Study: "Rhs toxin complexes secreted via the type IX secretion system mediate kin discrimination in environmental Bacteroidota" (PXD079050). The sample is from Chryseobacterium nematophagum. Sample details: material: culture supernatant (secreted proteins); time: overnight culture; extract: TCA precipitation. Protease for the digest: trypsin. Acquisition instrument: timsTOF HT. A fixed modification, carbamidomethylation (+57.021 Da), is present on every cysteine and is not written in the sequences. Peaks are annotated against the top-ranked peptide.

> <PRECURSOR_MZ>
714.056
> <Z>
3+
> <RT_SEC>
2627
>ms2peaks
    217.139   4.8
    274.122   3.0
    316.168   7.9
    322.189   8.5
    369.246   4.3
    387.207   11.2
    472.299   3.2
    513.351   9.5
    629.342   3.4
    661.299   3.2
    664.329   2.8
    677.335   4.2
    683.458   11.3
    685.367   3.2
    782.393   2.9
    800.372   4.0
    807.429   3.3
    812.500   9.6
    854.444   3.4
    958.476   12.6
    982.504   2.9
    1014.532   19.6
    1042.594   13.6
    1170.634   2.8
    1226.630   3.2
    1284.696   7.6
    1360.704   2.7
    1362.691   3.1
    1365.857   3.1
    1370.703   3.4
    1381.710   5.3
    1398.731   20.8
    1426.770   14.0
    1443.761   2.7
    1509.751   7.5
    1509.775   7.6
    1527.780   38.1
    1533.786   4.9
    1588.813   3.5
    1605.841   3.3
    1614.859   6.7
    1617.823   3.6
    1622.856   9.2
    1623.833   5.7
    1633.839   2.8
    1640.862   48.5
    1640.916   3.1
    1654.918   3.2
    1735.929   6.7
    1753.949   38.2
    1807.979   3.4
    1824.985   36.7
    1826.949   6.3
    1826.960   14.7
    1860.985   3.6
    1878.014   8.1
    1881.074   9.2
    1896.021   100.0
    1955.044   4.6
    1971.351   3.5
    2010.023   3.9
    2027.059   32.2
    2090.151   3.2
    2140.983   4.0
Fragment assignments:
m/z 513.351: y4
m/z 683.458: y6
m/z 812.500: y7
m/z 1042.594: y9
m/z 1284.696: y11
m/z 1398.731: y12
m/z 1527.780: y13
m/z 1640.862: y14
m/z 1753.949: y15
m/z 1824.985: y16
m/z 1896.021: y17
m/z 2027.059: y18
m/z 316.168: b3
m/z 387.207: b4
m/z 1381.710: y12-NH3
m/z 1509.775: y13-H2O
m/z 1622.856: y14-H2O
m/z 1623.833: y14-NH3
m/z 1735.929: y15-H2O
m/z 1878.014: y17-H2O
m/z 2010.023: y18-NH3
m/z 217.139: a2
m/z 274.122: internal MAA
Peptide: IMAALLENNQTEEGIRLPK (very strong)
PTMs: none | Share of listed intensity explained: 68% | Cleavages seen: 12 of 18 | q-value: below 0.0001 | Neutral mass: 2139.146 Da